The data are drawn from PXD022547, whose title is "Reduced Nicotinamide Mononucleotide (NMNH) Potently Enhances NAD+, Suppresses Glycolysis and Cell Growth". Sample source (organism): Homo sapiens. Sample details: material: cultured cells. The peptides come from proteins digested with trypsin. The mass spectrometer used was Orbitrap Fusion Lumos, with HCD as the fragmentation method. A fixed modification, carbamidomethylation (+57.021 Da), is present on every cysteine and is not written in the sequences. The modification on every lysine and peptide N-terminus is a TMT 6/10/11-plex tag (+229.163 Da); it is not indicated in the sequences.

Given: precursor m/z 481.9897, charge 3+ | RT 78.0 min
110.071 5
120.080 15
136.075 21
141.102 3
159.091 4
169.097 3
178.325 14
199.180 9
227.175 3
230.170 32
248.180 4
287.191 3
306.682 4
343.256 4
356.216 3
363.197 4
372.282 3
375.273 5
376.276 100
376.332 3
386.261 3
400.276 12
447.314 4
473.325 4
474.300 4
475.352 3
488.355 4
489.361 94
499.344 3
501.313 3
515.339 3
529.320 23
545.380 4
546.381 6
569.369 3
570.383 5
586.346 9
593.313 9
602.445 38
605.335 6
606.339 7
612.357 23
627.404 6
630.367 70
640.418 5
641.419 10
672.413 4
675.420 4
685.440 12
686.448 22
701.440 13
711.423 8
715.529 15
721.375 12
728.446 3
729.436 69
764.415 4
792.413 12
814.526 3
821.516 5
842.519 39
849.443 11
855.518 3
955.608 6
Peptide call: GIETVLLIK
Match confidence: 99%
Calculated mass: 1442.9478 Da
Explained intensity: 67%
Backbone bonds with an ion: 8 of 8
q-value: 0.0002
Taxon: Homo sapiens
Neutral mass: 1442.947 Da
What each peak is:
ion	m/z
int LL-CO	199.180
int LL	227.175
cleaved tag	230.170
b1	287.191
a2	372.282
y1	376.276
b2	400.276
y2	489.361
b3	529.320
y8-H2O²⁺	570.383
y3	602.445
b4-H2O	612.357
b4	630.367
a5	701.440
b5-H2O	711.423
y4	715.529
b5	729.436
a6	814.526
b6	842.519
b7	955.608